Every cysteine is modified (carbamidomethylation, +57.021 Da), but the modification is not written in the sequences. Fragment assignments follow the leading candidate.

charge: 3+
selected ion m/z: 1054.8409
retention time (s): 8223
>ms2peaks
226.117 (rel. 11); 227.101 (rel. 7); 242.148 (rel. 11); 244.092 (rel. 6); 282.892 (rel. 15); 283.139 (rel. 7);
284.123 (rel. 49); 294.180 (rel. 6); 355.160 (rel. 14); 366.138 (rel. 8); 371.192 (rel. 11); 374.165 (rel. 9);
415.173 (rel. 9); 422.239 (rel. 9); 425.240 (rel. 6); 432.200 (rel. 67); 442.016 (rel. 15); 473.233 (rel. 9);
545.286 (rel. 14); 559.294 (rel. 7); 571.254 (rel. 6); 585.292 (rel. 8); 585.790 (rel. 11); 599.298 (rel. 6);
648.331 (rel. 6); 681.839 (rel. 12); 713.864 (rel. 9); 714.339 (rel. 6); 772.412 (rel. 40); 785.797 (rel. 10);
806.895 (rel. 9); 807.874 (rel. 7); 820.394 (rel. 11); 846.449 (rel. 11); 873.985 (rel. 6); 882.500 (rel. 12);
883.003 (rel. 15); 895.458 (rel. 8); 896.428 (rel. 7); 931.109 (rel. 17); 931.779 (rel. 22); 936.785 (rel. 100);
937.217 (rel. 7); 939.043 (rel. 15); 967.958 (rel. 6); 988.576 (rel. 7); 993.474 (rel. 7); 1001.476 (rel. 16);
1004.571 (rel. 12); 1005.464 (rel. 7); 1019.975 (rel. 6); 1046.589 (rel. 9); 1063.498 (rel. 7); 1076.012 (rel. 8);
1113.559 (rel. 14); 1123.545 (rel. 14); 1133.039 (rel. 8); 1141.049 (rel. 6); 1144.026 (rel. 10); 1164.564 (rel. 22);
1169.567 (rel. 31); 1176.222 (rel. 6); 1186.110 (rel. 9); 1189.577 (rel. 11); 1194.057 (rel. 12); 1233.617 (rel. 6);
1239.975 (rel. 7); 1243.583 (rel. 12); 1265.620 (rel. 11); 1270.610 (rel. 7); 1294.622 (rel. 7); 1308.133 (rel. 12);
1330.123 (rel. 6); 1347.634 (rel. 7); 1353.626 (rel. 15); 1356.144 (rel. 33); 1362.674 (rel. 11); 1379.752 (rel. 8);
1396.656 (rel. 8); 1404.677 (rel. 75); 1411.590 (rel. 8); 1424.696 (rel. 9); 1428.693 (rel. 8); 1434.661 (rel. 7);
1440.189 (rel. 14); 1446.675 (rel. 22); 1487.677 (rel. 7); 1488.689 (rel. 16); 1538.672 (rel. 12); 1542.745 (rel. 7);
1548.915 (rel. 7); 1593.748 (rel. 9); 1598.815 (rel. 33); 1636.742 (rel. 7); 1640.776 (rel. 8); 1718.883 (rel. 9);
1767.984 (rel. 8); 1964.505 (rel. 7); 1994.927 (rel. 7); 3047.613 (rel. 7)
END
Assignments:
ion	m/z
y23^2+	1404.677
y3	432.200
b3	284.123
y6	772.412
y22^2+	1356.144
y10	1169.567
y12	1446.675
y8	1001.476
b4	355.160
y24^2+	1440.189
y4	545.286
y19^2+	1194.057
y20^2+	1243.583
y10^2+ isotope	585.790
int PPQV	422.239
y3-NH3	415.173
y10^2+	585.292
int NPA	283.139
y22-NH3^2+	1347.634
Suggested sequence: DAPAPPQVYVRPYFDYNPANDNLIPCR [fairly high, 90%]
Elemental formula: C143H208N38O42S | Theoretical neutral mass: 3161.5029 Da | From protein: Membrane palmitoylated protein 2 (pals2b, A0A671XIS7) | Location: 264-290

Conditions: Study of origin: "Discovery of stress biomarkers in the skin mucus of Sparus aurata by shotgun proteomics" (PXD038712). The biological source of the sample is Sparus aurata. Sample details: material: skin mucus; treatment: hypoxia. Proteolytic enzyme: trypsin. MS used: Q Exactive.